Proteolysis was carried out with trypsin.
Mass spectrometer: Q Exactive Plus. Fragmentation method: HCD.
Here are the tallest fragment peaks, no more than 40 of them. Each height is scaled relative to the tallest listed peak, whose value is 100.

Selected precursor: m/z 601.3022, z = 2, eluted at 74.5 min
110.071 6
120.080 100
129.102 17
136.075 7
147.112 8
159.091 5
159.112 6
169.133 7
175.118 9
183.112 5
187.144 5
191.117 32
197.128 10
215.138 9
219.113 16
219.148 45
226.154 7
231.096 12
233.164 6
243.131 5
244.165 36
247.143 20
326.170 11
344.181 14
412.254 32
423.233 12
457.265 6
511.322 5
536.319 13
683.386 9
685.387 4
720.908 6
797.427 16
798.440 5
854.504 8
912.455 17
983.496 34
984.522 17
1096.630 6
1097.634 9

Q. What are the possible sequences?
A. AFADNFITFR
Confidence in the match: 99%

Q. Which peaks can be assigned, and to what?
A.
175.118,y1
423.233,y3
536.319,y4
683.386,y5
797.427,y6
912.455,y7
983.496,y8
219.113,b2
191.117,a2
187.144,internal IT-CO
197.128,internal IT-H2O
215.138,internal IT
120.080,Imm-F

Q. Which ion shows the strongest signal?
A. m/z 120.080 is assigned as Imm-F, that is, the immonium ion of phenylalanine.